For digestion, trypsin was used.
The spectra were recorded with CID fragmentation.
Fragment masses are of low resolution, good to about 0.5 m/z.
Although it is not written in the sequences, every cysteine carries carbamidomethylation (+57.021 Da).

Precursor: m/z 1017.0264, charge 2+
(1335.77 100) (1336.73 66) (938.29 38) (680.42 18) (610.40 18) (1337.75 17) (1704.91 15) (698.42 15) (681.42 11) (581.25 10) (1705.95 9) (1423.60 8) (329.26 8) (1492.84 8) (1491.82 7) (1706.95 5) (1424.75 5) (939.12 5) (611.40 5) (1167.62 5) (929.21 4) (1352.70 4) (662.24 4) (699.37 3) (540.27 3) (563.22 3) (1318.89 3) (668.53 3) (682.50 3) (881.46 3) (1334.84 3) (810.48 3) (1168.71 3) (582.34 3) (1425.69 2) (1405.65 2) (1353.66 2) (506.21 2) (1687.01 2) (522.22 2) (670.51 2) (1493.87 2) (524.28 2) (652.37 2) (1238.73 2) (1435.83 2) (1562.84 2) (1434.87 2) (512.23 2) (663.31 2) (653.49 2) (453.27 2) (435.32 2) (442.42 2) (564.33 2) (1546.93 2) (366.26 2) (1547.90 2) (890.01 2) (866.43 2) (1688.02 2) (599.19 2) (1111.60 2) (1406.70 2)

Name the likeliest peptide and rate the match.
SAPAGSAGVPAGTQAEAPALPGR
ID confidence: almost certain
Competing matches: none found

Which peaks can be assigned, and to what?
329.26 -> y3, 442.42 -> y4, 610.40 -> y6, 681.42 -> y7, 810.48 -> y8, 881.46 -> y9, 1167.62 -> y12, 1238.73 -> y13, 1335.77 -> y14, 668.53 -> y14^2, 1491.82 -> y16, 938.29 -> y21^2, 698.42 -> b9, 1352.70 -> b16, 1423.60 -> b17, 1704.91 -> b20, 929.21 -> y21-H2O^2, 366.26 -> b5-H2O, 453.27 -> b6-H2O, 524.28 -> b7-H2O, 581.25 -> b8-H2O, 680.42 -> b9-H2O, 1405.65 -> b17-H2O, 1687.01 -> b20-H2O, 670.51 -> a9, 1492.84 -> a18, 611.40 -> y6 M+1, 682.50 -> y7 M+1, 699.37 -> b9 M+1, 1168.71 -> y12 M+1, 1336.73 -> y14 M+1, 1353.66 -> b16 M+1, 1424.75 -> b17 M+1, 1705.95 -> b20 M+1

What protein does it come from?
Cis/trans isomerase (cti, Q6MMH8, Bdellovibrio bacteriovorus), residues 19 to 41.

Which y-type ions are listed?
y3, y4, y6, y7, y8, y9, y12, y13, y14, y16 and y21.

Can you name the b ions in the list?
b9, b16, b17 and b20.